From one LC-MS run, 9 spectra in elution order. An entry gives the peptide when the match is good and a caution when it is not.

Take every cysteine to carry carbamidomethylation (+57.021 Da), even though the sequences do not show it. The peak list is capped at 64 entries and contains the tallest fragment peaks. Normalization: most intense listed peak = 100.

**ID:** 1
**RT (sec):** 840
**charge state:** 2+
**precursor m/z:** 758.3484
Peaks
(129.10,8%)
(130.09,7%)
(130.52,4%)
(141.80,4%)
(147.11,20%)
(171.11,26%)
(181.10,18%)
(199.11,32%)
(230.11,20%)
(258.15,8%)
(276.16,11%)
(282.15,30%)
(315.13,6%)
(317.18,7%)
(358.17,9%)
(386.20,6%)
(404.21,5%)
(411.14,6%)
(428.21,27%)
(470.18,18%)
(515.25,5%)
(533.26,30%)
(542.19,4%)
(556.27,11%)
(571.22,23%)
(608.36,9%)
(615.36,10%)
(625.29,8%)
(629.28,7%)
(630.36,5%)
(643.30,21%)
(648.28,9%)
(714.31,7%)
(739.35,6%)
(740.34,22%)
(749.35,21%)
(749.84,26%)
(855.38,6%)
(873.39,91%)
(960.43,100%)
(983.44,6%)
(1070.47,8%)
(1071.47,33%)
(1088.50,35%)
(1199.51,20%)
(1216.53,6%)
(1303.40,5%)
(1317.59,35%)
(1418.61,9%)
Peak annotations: y1 (147.11), y2 (276.16), y3 (404.21), y4 (533.26), y5 (648.28), y7 (873.39), y8 (960.43), y9 (1088.50), y10 (1216.53), y11 (1317.59), b2 (199.11), b4 (428.21), b5 (556.27), b6 (643.30), b9 (983.44), y1-H2O (129.10), y1-NH3 (130.09), y2-H2O (258.15), y3-H2O (386.20), y4-H2O (515.25), y7-H2O (855.38), y9-H2O (1070.47), y9-NH3 (1071.47), y10-NH3 (1199.51), b2-H2O (181.10), b3-H2O (282.15), b6-H2O (625.29), a2 (171.11), precursor-H2O^2 (749.35), precursor-NH3^2 (749.84), internal-TQ (230.11), internal-TQQ (358.17)
Putative IDs:
#1 PTTQQSPQDEQEK | confident
PTMs: none
Stretches of unproven order: P1-T2, P7-Q8

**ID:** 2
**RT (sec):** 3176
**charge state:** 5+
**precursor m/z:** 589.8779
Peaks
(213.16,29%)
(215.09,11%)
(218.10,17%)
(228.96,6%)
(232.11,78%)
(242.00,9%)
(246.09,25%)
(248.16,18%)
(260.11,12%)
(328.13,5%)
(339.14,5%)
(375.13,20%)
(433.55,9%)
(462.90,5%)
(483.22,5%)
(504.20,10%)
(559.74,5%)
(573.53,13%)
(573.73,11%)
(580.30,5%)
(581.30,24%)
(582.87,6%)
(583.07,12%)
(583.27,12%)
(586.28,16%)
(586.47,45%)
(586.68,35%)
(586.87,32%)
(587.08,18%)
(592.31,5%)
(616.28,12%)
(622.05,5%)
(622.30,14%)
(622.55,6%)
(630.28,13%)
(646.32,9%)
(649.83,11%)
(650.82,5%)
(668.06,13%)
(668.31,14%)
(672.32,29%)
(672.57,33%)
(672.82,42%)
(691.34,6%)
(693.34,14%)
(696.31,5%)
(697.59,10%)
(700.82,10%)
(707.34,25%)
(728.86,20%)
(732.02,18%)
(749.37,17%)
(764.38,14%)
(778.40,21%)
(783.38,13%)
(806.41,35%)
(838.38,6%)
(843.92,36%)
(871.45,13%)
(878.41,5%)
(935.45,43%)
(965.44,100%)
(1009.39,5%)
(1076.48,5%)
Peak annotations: y2 (248.16), y10^2 (581.30), y11^2 (649.83), y11^3 (433.55), y12^2 (693.34), y13^2 (728.86), y14^2 (778.40), y15^2 (843.92), y17^3 (646.32), y19^3 (732.02), y20^3 (764.38), y21^3 (783.38), b2 (260.11), b6^2 (328.13), b9 (1009.39), b10^2 (573.73), b11^2 (630.28), a2 (232.11), precursor-H2O^5 (586.28), precursor-NH3^5 (586.47), internal-SNH (339.14), precursor-NH3^5 13C (586.68), precursor-NH3^5 13C2 (586.87), precursor-NH3^5 13C3 (587.08)
Putative IDs:
#1 CVSNHGPPCHLMVASHNEESVRQATK | confident
PTMs: only the fixed ones
Stretches of unproven order: C1-V2, S3-H5, P8-C9, N17-A24, T25-K26
Looks chimeric with: NMEVDVQAM[+15.9949]K, 2+, precursor 590.77. Ions: b2 (246.09), b3 (375.13), y5 (592.31), y6 (707.34), y7 (806.41), y8 (935.45)

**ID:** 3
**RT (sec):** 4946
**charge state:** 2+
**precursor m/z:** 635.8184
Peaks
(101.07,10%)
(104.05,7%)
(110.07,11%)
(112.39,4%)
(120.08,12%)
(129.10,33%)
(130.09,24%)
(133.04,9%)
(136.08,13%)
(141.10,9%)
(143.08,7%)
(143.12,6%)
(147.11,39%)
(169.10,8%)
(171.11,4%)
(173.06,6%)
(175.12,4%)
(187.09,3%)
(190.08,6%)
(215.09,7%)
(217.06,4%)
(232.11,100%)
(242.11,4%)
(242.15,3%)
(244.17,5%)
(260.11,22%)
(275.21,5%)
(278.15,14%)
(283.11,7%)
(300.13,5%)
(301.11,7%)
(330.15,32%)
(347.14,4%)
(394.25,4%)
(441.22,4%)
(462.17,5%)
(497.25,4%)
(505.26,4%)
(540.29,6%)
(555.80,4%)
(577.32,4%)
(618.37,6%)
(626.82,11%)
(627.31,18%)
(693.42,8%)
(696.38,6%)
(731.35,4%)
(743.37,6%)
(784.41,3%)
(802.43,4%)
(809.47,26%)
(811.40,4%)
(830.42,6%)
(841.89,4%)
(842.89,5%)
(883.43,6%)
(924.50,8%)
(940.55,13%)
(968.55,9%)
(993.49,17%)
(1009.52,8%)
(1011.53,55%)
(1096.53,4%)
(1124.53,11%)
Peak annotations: y1 (147.11), y2 (278.15), y3 (441.22), y5 (696.38), y6 (809.47), y7 (924.50), y8 (1011.53), y9^2 (555.80), b2 (260.11), b3 (347.14), b4 (462.17), b6 (731.35), b7 (830.42), b8 (993.49), b8^2 (497.25), b9 (1124.53), y1-H2O (129.10), y1-NH3 (130.09), a1 (133.04), a2 (232.11), a7 (802.43), a9 (1096.53), precursor-H2O^2 (626.82), precursor-NH3^2 (627.31), Imm-M (104.05), Imm-Y (136.08)
Putative IDs:
#1 CVSDIRVYMK | confident
PTMs: only the fixed ones
Stretches of unproven order: none

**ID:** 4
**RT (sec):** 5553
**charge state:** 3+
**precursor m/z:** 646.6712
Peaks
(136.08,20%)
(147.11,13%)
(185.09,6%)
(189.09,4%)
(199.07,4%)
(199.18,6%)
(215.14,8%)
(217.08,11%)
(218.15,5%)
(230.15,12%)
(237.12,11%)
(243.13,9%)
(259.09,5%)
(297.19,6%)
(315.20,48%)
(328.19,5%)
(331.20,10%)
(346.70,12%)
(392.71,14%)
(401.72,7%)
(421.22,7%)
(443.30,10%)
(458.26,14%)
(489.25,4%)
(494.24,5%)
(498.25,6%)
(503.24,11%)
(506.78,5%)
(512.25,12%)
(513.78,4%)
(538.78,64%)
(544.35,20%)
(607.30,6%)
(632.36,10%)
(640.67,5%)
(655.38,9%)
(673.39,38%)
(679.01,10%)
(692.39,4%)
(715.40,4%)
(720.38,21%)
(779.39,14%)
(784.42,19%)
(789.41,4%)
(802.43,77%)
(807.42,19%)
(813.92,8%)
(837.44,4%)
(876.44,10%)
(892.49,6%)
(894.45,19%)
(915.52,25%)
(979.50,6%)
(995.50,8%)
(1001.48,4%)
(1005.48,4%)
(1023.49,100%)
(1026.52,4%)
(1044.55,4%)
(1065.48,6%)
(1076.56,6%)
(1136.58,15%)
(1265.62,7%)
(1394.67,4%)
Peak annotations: y1 (147.11), y2 (218.15), y3 (315.20), y4 (443.30), y5 (544.35), y6 (673.39), y7 (802.43), y7^2 (401.72), y8 (915.52), y8^2 (458.26), y9 (1044.55), y14^2 (837.44), b3 (421.22), b4 (607.30), b5 (720.38), b6 (807.42), b7 (894.45), b8 (1023.49), b8^2 (512.25), b9 (1136.58), b10 (1265.62), b11 (1394.67), y3-H2O (297.19), y6-H2O (655.38), y6-H2O^2 (328.19), y7-H2O (784.42), y7-H2O^2 (392.71), y9-H2O^2 (513.78), b6-H2O (789.41), b7-H2O (876.44), b8-H2O (1005.48), b8-H2O^2 (503.24), a2 (237.12), a5 (692.39), a8 (995.50), precursor-H2O^3 (640.67), internal-SE-CO (189.09), internal-SE-H2O (199.07), internal-EI-CO (215.14), internal-SE (217.08), internal-TK (230.15), internal-EI (243.13), internal-EE (259.09), Imm-Y (136.08)
Putative IDs:
#1 TYRWLSSEIEETKPAK | confident
PTMs: none
Stretches of unproven order: T1-Y2

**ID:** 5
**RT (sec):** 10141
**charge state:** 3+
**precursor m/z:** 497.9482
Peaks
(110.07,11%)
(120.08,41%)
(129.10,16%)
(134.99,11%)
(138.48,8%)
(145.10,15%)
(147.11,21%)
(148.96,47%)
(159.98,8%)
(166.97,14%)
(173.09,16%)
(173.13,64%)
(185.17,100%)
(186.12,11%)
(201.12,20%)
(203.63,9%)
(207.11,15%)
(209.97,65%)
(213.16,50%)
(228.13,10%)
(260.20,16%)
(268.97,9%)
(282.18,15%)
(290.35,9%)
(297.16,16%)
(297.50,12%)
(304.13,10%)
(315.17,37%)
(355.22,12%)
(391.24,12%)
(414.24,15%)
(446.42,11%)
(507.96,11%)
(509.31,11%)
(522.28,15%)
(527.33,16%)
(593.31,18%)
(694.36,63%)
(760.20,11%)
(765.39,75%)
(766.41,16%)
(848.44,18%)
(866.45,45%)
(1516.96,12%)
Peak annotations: y1 (147.11), y2 (260.20), y3 (391.24), y4 (522.28), y5 (593.31), y5^2 (297.16), y6 (694.36), y7 (765.39), y8 (866.45), b2 (213.16), b5 (527.33), y1-H2O (129.10), y8-H2O (848.44), b3-H2O (282.18), b5-H2O (509.31), a2 (185.17), internal-TA-CO (145.10), internal-TA (173.09), internal-LS-CO (173.13), internal-LS (201.12), internal-IN (228.13), internal-TAM (304.13), internal-SIN (315.17), internal-SINV (414.24)
Putative IDs:
#1 VLSINVTATAMMIK | confident
PTMs: none
Stretches of unproven order: V1-L2, S3-N5

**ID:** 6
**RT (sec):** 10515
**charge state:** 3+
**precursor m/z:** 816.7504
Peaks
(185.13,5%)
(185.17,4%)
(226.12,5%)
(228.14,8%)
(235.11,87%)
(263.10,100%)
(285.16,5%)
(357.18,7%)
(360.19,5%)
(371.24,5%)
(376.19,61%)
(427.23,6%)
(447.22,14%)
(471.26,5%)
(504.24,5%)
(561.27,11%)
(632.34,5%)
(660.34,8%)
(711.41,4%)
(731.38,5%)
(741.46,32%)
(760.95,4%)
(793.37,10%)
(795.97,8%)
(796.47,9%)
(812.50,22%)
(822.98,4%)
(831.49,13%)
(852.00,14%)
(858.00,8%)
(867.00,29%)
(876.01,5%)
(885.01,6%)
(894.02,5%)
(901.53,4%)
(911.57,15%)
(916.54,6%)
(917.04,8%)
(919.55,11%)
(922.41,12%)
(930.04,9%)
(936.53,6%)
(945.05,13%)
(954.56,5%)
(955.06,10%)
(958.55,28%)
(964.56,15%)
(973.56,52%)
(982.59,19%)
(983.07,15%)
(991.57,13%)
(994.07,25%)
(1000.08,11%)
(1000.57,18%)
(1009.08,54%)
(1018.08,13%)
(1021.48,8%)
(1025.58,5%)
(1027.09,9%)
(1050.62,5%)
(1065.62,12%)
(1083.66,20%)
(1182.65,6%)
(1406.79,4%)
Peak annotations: y7 (793.37), y8 (922.41), y9 (1021.48), b2 (228.14), b3 (357.18), b9 (1025.58), b8-H2O (936.53)
Putative IDs:
#1 LNEINEKIAPSFAVESMEDALK | fairly confident
PTMs: none
Stretches of unproven order: L1-N2, I4-A9, P10-A13, S16-K22

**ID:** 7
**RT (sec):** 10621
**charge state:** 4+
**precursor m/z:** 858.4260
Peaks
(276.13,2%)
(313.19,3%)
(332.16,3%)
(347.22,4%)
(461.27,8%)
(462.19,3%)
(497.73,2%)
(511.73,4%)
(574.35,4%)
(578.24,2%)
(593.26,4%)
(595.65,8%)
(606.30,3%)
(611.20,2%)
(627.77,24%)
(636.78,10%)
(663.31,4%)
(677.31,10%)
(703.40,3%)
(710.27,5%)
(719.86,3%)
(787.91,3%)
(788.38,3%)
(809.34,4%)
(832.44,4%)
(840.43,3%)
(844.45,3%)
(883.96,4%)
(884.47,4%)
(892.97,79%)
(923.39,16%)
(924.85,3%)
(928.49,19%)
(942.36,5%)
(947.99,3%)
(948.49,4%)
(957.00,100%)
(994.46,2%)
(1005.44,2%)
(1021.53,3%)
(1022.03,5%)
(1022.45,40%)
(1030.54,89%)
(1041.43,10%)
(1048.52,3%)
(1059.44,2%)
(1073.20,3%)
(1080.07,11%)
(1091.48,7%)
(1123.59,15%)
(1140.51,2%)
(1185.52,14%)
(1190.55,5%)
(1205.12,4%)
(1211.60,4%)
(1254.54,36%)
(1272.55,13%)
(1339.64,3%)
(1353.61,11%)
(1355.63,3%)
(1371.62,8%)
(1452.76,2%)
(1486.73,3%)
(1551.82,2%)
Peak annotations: y4 (461.27), y5 (574.35), y6 (703.40), y7 (832.44), y9 (1048.52), y14^2 (787.91), y15^2 (844.45), y16^2 (892.97), y16^3 (595.65), y17^2 (928.49), y18^2 (957.00), y19^2 (1030.54), y20^2 (1080.07), y21^2 (1123.59), y22^2 (1205.12), y30^3 (1073.20), b3 (313.19), b9 (923.39), b10 (1022.45), b10^2 (511.73), b11 (1185.52), b11^2 (593.26), b12 (1272.55), b12^2 (636.78), b13 (1371.62), y16-NH3^2 (884.47), y18-H2O^2 (947.99), y18-NH3^2 (948.49), y19-H2O^2 (1021.53), y19-NH3^2 (1022.03), b12-H2O (1254.54), b12-H2O^2 (627.77), b13-H2O (1353.61), b13-H2O^2 (677.31), b26-H2O^2 (1355.63), a10 (994.46)
Putative IDs:
#1 NVVGDHADDVYSVFGAPILREGASEEEINLSK | confident
PTMs: none
Stretches of unproven order: N1-V2, G4-D9, L19-A23, S24-E25, N29-K32

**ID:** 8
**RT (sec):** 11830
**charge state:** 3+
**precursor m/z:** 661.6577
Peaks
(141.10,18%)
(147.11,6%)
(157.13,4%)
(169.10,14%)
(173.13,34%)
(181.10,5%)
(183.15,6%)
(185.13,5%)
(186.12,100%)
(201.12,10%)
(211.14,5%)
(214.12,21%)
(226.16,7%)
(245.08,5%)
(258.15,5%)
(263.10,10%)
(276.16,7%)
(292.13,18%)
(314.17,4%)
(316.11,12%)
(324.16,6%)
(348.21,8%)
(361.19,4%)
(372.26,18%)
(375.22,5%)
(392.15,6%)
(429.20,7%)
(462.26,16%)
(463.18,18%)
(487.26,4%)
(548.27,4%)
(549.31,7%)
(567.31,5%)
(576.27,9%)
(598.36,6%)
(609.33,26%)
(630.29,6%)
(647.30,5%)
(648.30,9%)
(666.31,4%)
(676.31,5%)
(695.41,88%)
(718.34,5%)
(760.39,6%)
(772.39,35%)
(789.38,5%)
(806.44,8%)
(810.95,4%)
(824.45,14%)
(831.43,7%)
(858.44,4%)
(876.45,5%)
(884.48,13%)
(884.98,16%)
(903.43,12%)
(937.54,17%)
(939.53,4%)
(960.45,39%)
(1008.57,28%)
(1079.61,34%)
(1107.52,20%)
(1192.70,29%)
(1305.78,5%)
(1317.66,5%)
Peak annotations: y1 (147.11), y2 (276.16), y3 (375.22), y4 (462.26), y5 (609.33), y6 (772.39), y7 (903.43), y8 (960.45), y9 (1107.52), y11 (1317.66), b2 (201.12), b6 (666.31), b8 (876.45), y2-H2O (258.15), b6-H2O (648.30), b8-H2O (858.44), a2 (173.13)
Putative IDs:
#1 SIYQSSPLFGMYFSVEK | confident
PTMs: none
Stretches of unproven order: S1-I2, Y3-S6, P7-L8
Looks chimeric with: NVFDEAILAALEPPEPKK, 3+, precursor 661.03. Ions: b2 (214.12), b3 (361.19), y3 (372.26), y5 (598.36), y6 (695.41), b7 (789.38), y7 (824.45), y8 (937.54), y9 (1008.57), y10 (1079.61), y11 (1192.70), y12 (1305.78)

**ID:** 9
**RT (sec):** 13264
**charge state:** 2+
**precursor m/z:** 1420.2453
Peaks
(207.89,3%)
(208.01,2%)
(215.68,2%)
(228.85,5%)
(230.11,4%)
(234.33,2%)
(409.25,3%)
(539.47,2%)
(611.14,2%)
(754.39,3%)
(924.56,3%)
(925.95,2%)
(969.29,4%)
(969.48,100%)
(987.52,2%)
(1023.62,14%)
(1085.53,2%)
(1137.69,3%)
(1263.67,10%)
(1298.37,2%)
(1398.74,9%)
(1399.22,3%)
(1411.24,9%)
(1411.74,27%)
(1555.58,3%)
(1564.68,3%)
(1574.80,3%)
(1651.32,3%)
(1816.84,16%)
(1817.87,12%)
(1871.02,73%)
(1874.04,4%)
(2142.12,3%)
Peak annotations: y6 (754.39), y9 (969.48), y17 (1816.84), y20 (2142.12), y23^2 (1263.67), b8 (924.56), b9 (1023.62), b17 (1871.02), precursor-H2O^2 (1411.24), precursor-NH3^2 (1411.74)
Putative IDs:
#1 AIEREVLLVPGNGFFIDGSAPTSFFR | tentative

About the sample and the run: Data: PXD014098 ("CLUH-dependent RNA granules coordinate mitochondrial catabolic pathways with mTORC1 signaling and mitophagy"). Taxon: Mus musculus. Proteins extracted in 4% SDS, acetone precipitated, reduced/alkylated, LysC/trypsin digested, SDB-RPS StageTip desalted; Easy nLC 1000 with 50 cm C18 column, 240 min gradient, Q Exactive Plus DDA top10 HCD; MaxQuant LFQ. Recorded for this sample: material: primary hepatocytes; genotype: liver-specific Cluh knockout. The protease used was trypsin. MS2 fragmentation method: HCD.